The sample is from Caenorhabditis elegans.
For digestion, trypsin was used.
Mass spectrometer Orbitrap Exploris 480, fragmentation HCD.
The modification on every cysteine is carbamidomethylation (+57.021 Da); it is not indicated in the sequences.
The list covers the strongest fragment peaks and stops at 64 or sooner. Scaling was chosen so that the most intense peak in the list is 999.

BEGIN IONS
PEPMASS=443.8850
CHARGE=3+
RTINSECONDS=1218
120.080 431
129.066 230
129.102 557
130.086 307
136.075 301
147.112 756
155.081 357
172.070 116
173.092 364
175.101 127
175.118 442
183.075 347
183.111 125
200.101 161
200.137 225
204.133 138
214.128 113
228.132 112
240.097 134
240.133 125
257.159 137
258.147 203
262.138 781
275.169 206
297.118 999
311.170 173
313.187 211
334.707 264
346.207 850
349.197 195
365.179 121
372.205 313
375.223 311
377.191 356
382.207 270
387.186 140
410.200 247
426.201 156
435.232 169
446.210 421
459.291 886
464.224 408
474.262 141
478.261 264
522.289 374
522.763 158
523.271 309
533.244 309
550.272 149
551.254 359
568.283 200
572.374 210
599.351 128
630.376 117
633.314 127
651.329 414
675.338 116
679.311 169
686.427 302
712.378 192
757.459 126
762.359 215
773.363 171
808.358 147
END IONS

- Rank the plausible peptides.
  RGYSSQEFIDK, probability 99%

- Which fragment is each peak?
  y1 at 147.112; y2 at 262.138; y3 at 375.223; y4 at 522.289; y5 at 651.329; b2 at 214.128; b3 at 377.191; b4 at 464.224; b5 at 551.254; b6 at 679.311; b7 at 808.358; y1-H2O at 129.102; y1-NH3 at 130.086; y5-H2O at 633.314; y6-NH3 at 762.359; b4-H2O at 446.210; b5-H2O at 533.244; a3 at 349.197; immonium F at 120.080; immonium Y at 136.075

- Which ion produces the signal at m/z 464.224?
  That peak, m/z 464.224, is b4: the first 4 residues (RGYS), charge 1+.

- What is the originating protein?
  Alpha-1,4 glucan phosphorylase (pygl-1, Q9N5U1), residues 762 to 772.

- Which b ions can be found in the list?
  b2, b3, b4, b5, b6 and b7.